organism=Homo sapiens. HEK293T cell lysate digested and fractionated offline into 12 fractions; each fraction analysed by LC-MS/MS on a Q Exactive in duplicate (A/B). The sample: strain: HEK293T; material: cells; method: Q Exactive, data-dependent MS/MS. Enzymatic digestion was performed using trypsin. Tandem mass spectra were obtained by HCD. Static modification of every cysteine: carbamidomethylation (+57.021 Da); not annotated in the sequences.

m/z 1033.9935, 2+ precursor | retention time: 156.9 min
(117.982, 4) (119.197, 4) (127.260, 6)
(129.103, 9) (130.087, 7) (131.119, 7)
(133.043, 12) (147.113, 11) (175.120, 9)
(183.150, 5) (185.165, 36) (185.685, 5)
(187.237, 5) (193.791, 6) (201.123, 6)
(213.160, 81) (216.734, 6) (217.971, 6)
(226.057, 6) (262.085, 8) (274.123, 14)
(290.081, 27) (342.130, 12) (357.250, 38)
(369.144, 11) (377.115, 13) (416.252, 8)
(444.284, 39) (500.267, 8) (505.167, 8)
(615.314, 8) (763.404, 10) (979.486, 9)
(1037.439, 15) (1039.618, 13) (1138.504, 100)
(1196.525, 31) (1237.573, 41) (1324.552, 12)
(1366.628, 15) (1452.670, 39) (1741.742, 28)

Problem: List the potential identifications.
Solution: VLICESQVTCCCLSPLK, very high, 99%

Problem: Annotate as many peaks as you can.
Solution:
y1	147.113
y3	357.250
y4	444.284
y9	1138.504
y10	1237.573
y12	1452.670
y14	1741.742
b2	213.160
b5	615.314
y1-18	129.103
y1-17	130.087
a2	185.165
int(VT)	201.123
int(TC)	262.085
int(IC)	274.123
int(CE)	290.081
int(CES)	377.115
imm. C(cam)	133.043

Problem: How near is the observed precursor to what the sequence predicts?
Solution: Since the calculated m/z is 1033.9907, the error works out to +2.7 ppm.

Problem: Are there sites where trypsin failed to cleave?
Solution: No missed sites.

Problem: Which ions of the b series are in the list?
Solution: b2 and b5.

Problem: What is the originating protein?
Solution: Cytoplasmic dynein 2 intermediate chain 1 (DYNC2I1, Q8WVS4), residues 692 to 708.